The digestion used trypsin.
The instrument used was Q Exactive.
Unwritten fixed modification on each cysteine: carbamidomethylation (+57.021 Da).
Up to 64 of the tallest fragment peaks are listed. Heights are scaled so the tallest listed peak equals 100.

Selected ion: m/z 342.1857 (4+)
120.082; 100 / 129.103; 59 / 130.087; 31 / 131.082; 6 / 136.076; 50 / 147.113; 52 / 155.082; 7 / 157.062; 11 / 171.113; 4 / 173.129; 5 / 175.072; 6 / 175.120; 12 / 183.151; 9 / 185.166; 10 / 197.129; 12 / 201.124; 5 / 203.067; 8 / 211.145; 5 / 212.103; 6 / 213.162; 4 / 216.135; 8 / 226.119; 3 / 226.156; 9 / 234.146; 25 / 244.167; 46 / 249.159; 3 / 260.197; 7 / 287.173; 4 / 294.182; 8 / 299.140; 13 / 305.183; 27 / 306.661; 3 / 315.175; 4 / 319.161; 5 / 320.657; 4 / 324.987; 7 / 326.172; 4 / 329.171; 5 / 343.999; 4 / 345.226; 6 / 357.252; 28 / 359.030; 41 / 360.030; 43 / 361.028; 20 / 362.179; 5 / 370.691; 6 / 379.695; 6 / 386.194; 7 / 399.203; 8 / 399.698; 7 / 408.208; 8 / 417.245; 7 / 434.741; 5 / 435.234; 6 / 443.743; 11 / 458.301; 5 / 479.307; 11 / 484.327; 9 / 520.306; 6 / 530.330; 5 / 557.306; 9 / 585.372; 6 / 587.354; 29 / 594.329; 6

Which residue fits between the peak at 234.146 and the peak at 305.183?
Taking the difference yields 71.037, in agreement with alanine (A), residue mass 71.037.

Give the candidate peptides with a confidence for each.
- KIDYHTGVFASK (0.99)

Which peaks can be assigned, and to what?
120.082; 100 [imm F] / 129.103; 59 [y(1)-H2O] / 130.087; 31 [y(1)-NH3] / 131.082; 6 [?] / 136.076; 50 [imm Y] / 147.113; 52 [y(1)] / 155.082; 7 [?] / 157.062; 11 [?] / 171.113; 4 [?] / 173.129; 5 [?] / 175.072; 6 [?] / 175.120; 12 [?] / 183.151; 9 [?] / 185.166; 10 [?] / 197.129; 12 [?] / 201.124; 5 [?] / 203.067; 8 [?] / 211.145; 5 [?] / 212.103; 6 [?] / 213.162; 4 [?] / 216.135; 8 [y(2)-H2O] / 226.119; 3 [?] / 226.156; 9 [?] / 234.146; 25 [y(2)] / 244.167; 46 [?] / 249.159; 3 [?] / 260.197; 7 [?] / 287.173; 4 [y(3)-H2O] / 294.182; 8 [?] / 299.140; 13 [?] / 305.183; 27 [y(3)] / 306.661; 3 [?] / 315.175; 4 [?] / 319.161; 5 [?] / 320.657; 4 [b(5)-NH3++] / 324.987; 7 [?] / 326.172; 4 [?] / 329.171; 5 [b(5)++] / 343.999; 4 [?] / 345.226; 6 [?] / 357.252; 28 [?] / 359.030; 41 [?] / 360.030; 43 [?] / 361.028; 20 [?] / 362.179; 5 [?] / 370.691; 6 [b(6)-H2O++] / 379.695; 6 [b(6)++] / 386.194; 7 [?] / 399.203; 8 [b(7)-H2O++] / 399.698; 7 [b(7)-NH3++] / 408.208; 8 [b(7)++] / 417.245; 7 [?] / 434.741; 5 [?] / 435.234; 6 [?] / 443.743; 11 [?] / 458.301; 5 [?] / 479.307; 11 [?] / 484.327; 9 [?] / 520.306; 6 [?] / 530.330; 5 [?] / 557.306; 9 [?] / 585.372; 6 [?] / 587.354; 29 [?] / 594.329; 6 [?]

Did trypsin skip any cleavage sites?
1, C-terminal to K1.

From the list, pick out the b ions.
b5, b6 and b7.